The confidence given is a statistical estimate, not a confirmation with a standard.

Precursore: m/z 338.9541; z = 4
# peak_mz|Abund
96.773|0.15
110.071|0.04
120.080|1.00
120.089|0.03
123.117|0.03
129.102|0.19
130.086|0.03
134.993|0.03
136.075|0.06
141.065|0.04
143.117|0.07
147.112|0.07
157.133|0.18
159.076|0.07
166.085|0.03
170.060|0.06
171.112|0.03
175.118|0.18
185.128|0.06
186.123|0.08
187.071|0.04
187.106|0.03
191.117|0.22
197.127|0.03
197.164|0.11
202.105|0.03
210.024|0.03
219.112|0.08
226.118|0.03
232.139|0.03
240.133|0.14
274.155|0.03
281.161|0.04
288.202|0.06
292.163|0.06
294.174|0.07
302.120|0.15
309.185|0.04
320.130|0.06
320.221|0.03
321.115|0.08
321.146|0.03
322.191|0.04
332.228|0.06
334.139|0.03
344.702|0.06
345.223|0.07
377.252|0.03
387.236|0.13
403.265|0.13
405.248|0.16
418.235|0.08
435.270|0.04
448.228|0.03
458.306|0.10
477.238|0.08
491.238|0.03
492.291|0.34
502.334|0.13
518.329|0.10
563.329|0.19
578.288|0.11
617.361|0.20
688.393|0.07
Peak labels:
147.112 → y(1)
332.228 → y(2)
403.265 → y(3)
502.334 → y(4)
617.361 → y(5)
309.185 → y(5)^2+
688.393 → y(6)
344.702 → y(6)^2+
418.235 → y(7)^2+
292.163 → b(2)
405.248 → b(3)
518.329 → b(4)
129.102 → y(1)-18
130.086 → y(1)-17
274.155 → b(2)-18
387.236 → b(3)-18
377.252 → a(3)
143.117 → int(VA-28)
159.076 → int(AD-28)
171.112 → int(VA)
187.071 → int(AD)
191.117 → int(FA-28)
219.112 → int(FA)
334.139 → int(FAD)
120.080 → immonium F
136.075 → immonium Y
Peptide call: KYLLFADVAK(+57.02)K (confidence 85%); or another sequence or form (confidence 15%)
Mods: carbamidomethylation on K10
Theoretical neutral mass: 1351.7864 Da
Precursor error: +0.7 ppm
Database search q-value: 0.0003
Measured neutral mass: 1351.787 Da
Stretches of unproven order: K1-Y2

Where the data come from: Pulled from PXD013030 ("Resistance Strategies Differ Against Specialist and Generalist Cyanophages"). Sample conditions: organism: Synechococcus; treatment: cyanophage infection. The peptides come from proteins digested with trypsin. Data were collected with HCD fragmentation on Q Exactive.